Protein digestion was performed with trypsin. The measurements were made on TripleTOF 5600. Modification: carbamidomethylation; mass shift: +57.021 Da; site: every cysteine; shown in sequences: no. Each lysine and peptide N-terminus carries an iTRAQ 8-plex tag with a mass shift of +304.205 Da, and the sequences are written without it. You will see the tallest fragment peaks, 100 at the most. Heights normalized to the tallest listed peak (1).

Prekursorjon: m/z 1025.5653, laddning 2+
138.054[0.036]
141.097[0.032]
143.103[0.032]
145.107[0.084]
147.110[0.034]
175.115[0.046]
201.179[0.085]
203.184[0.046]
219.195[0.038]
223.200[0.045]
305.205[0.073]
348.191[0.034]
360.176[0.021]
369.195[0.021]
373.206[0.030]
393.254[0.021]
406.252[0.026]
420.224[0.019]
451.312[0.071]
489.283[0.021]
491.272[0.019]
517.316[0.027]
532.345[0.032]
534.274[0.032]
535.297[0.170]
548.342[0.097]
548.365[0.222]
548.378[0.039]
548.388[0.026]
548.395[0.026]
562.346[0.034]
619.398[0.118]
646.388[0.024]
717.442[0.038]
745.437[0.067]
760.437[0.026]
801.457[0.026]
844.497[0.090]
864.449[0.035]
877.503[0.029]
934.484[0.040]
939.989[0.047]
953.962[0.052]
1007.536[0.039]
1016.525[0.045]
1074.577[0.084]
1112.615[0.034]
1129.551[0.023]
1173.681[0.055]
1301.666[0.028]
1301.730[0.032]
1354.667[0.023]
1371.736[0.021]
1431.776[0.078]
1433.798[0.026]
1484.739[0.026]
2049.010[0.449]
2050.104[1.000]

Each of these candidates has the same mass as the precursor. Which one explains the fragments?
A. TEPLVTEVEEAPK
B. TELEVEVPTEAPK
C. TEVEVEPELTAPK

A - TEPLVTEVEEAPK. Match counts for b and y ions: 9 for A, 5 for B and 5 for C.

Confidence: firm
Fragment matches: [(548.365, "y(2)"), (535.297, "b(2)"), (619.398, "y(3)"), (844.497, "b(5)"), (1074.577, "b(7)"), (1431.776, "b(10)"), (451.312, "y(1)"), (745.437, "b(4)"), (1173.681, "b(8)"), (717.442, "a(4)"), (877.503, "y(5)"), (406.252, "b(1)"), (1484.739, "b(11)-18")]